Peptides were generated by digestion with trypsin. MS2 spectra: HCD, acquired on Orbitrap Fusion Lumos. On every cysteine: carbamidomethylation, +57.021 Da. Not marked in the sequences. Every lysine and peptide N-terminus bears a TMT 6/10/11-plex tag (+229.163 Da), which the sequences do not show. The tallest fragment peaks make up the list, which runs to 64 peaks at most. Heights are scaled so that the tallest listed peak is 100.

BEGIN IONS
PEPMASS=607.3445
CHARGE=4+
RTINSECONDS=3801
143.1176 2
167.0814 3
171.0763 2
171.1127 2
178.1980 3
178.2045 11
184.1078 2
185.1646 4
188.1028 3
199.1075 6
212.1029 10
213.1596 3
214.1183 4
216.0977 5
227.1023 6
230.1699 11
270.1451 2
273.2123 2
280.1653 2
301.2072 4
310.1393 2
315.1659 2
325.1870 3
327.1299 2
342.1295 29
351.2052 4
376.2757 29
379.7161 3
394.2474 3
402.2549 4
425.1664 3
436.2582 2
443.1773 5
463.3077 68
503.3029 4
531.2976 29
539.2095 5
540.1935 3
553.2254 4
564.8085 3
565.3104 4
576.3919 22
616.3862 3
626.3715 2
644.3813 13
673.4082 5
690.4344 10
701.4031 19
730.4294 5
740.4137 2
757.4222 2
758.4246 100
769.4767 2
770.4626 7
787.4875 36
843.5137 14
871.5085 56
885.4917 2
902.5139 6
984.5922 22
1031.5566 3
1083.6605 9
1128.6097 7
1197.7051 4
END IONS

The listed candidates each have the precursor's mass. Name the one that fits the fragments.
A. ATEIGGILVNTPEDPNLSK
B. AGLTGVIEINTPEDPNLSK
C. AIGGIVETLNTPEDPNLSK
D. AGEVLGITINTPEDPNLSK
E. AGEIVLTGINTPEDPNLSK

Which one? A, ATEIGGILVNTPEDPNLSK. Matched b and y ions stand at 20 for A, 13 for B, 13 for C, 13 for D and 13 for E.

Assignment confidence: 0.99
Fragment assignments: [(376.2757, "y1"), (463.3077, "y2"), (576.3919, "y3"), (690.4344, "y4"), (787.4875, "y5"), (394.2474, "y5++"), (902.5139, "y6"), (1031.5566, "y7"), (1128.6097, "y8"), (564.8085, "y8++"), (301.2072, "b1"), (402.2549, "b2"), (531.2976, "b3"), (644.3813, "b4"), (701.4031, "b5"), (758.4246, "b6"), (871.5085, "b7"), (984.5922, "b8"), (1083.6605, "b9"), (1197.7051, "b10"), (673.4082, "y4-NH3"), (769.4767, "y5-H2O"), (770.4626, "y5-NH3"), (885.4917, "y6-NH3"), (626.3715, "b4-H2O"), (740.4137, "b6-H2O"), (273.2123, "a1"), (503.3029, "a3"), (616.3862, "a4"), (730.4294, "a6"), (843.5137, "a7"), (143.1176, "internal IG-CO"), (171.1127, "internal IG"), (184.1078, "internal PN-CO"), (185.1646, "internal LV-CO"), (188.1028, "internal NT-CO"), (199.1075, "internal TP"), (212.1029, "internal PN"), (213.1596, "internal LV"), (214.1183, "internal VN"), (216.0977, "internal NT"), (227.1023, "internal PE"), (315.1659, "internal VNT"), (325.1870, "internal PNL"), (327.1299, "internal DPN"), (342.1295, "internal PED"), (443.1773, "internal TPED"), (553.2254, "internal PEDPN"), (230.1699, "tag ion"), (565.3104, "y8++ isotope")]